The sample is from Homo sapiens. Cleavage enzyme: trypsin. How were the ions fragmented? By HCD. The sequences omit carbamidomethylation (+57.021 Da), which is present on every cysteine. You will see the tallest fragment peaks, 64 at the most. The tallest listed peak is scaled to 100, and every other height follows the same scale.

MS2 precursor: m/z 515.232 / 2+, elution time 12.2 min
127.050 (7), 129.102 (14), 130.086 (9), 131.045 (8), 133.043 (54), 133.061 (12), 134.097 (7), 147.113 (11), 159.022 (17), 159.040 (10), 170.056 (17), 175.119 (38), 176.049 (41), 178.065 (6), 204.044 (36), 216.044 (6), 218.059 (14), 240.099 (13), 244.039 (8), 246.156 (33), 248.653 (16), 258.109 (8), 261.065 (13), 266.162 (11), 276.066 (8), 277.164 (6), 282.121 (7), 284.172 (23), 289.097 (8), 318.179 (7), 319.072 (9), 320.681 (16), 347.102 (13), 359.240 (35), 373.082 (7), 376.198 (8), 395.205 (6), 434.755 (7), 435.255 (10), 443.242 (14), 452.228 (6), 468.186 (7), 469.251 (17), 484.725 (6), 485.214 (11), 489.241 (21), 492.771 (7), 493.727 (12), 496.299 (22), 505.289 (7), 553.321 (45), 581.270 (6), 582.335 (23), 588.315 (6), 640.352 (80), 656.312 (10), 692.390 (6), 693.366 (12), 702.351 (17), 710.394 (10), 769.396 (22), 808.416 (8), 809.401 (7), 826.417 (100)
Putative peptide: (+43.01)-CGESGHLAR
Conf.: very strong, 99%
Elemental formula: C39H64N16O15S | Precursor neutral mass: 1028.449 Da
Peak identities:
* 175.119 = y1
* 246.156 = y2
* 359.240 = y3
* 496.299 = y4
* 248.653 = y4^2
* 553.321 = y5
* 277.164 = y5^2
* 640.352 = y6
* 320.681 = y6^2
* 769.396 = y7
* 826.417 = y8
* 204.044 = b1
* 261.065 = b2
* 376.198 = y7-H2O^2
* 176.049 = a1
* 282.121 = int SGH
* 395.205 = int SGHL
* 133.043 = imm(C(cam))